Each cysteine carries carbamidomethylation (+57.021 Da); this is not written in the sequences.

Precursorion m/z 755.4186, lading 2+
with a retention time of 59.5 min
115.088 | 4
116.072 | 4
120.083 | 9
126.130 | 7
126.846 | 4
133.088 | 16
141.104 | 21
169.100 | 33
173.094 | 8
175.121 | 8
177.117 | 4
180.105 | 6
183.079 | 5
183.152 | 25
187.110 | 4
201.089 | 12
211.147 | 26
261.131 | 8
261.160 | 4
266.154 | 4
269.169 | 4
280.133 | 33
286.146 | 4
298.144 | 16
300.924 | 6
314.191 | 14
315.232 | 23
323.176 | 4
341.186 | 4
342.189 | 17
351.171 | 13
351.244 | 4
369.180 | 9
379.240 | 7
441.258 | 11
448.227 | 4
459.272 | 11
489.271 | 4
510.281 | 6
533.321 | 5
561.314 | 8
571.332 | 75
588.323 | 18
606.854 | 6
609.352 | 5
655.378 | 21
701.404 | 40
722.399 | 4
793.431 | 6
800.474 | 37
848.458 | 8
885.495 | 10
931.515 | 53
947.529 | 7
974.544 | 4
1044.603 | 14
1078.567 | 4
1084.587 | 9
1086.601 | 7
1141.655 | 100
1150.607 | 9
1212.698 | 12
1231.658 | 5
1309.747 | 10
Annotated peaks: 141.104 is internal-AP-28; 169.100 is internal-AP; 173.094 is a2; 175.121 is y1; 183.079 is b2-18; 183.152 is internal-PL-28; 201.089 is b2; 211.147 is internal-PL; 266.154 is internal-PAP; 280.133 is b3-18; 298.144 is b3; 341.186 is a4; 342.189 is internal-PLM; 351.171 is b4-18; 369.180 is b4; 379.240 is internal-PAPL; 441.258 is internal-PLMV; 448.227 is b5-18; 459.272 is y4; 510.281 is internal-PAPLM; 561.314 is b6-18; 571.332 is y10^2; 588.323 is y5; 606.854 is y11^2; 609.352 is internal-PAPLMV; 655.378 is y12^2; 701.404 is y6; 800.474 is y7; 931.515 is y8; 1044.603 is y9; 1141.655 is y10; 1212.698 is y11; 1309.747 is y12
Peptide candidates:
1) EAPAPLMVLENGIR, 99%
Modified residues: none
Formula: C66H112N18O20S
Theoretical neutral mass: 1508.8021 Da
Precursor error: +13.6 ppm
Bond coverage: 10 of 13
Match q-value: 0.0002
Residues whose order the peaks leave open: E1-A2, N11-I13
Likely also present: LGDFMVDSALSSLR [z=2] - 286.146 is b3; 848.458 is y8; 947.529 is y9; 1078.567 is y10

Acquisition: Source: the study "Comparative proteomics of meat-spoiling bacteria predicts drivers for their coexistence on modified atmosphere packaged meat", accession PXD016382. Sample details: material: bacterial cells; medium: meat simulation medium; time: exponential growth phase. Peptides were generated by digestion with trypsin. Note that the data were acquired on Q Exactive HF-X with HCD fragmentation.